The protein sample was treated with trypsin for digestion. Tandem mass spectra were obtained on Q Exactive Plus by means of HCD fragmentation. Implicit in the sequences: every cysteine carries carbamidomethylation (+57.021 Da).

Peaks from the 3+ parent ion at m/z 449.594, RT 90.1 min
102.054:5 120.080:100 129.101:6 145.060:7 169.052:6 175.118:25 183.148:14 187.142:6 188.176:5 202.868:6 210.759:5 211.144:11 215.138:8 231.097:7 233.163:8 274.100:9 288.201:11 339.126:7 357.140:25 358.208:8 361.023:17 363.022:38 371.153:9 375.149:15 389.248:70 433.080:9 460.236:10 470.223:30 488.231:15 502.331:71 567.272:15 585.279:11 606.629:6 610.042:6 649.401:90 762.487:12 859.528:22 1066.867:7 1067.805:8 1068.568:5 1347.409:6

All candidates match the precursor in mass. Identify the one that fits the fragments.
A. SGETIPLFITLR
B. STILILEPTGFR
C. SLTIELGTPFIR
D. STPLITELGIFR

Pick A, SGETIPLFITLR. Match counts for b and y ions: 12 for A, 1 for B, 2 for C and 1 for D.

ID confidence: 0.99
Labelled peaks: 120.080 immonium F, 649.401 y5, 502.331 y4, 389.248 y3, 470.223 b5-H2O, 357.140 b4-H2O, 175.118 y1, 859.528 y7, 375.149 b4, 567.272 b6-H2O, 488.231 b5, 183.148 int(IP-CO), 762.487 y6, 211.144 int(IP), 585.279 b6, 288.201 y2, 460.236 a5, 274.100 b3, 358.208 int(PLF), 215.138 int(TI), 145.060 b2, 231.097 int(ET), 187.142 int(TI-CO), 102.054 immonium E